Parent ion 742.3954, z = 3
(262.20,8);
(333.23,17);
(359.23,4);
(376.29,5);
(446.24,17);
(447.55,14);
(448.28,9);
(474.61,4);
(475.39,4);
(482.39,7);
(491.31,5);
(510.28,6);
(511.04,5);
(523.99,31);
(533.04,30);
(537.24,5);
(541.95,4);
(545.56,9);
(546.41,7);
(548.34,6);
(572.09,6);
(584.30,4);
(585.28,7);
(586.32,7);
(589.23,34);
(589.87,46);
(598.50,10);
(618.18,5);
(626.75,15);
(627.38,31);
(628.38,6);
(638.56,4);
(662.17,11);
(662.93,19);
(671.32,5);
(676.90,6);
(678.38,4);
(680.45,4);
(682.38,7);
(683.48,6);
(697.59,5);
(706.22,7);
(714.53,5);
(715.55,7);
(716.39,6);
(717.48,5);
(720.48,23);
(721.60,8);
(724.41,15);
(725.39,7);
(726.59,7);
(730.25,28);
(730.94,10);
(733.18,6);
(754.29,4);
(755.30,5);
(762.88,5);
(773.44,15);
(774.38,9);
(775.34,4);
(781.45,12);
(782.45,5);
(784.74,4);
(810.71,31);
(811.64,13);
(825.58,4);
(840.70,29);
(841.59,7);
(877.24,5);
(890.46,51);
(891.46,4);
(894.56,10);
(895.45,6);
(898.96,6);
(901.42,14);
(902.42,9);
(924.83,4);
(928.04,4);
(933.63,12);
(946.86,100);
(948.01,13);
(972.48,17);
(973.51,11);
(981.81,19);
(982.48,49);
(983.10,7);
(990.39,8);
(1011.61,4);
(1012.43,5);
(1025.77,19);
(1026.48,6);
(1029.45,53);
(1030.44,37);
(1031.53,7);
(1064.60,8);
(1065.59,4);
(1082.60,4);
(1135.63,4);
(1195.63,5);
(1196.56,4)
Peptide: (+229.16)-AMTTFLSTLGAQ(+0.98)C(+125.05)VIASR (40%); or (+229.16)-AMTTFLSTLGAQC(+125.05)VIASR at M+1 (15%)
Measured neutral mass: 2224.164 Da
Assigned peaks (first sequence): 262.20 [y2]; 333.23 [y3]; 446.24 [y4]; 589.23 [b9-H2O 2+]; 598.50 [b9 2+]; 626.75 [b10 2+]; 662.17 [b11 2+]; 773.44 [y6]; 774.38 [y6 iso1]; 781.45 [b5]; 782.45 [b5 iso1]; 890.46 [b14 2+]; 894.56 [b6]; 895.45 [b6 iso1]; 902.42 [y7]; 946.86 [b15 2+]; 973.51 [y8]; 982.48 [b16 2+]; 1064.60 [b8-H2O]; 1065.59 [b8-H2O iso1]; 1082.60 [b8]; 1195.63 [b9]; 1196.56 [b9 iso1]

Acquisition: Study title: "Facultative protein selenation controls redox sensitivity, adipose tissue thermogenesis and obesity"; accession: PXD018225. Sample from Mus musculus. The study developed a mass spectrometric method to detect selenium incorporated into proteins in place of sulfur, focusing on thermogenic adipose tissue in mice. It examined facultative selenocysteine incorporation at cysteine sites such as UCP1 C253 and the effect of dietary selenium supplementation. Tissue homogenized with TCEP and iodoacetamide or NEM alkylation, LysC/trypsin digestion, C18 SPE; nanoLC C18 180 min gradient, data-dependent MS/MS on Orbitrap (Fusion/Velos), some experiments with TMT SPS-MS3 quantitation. The digesting enzyme was trypsin. For these measurements the instrument was LTQ Orbitrap Velos and fragmentation was done by CID. Fragment m/z values are accurate only to about 0.5.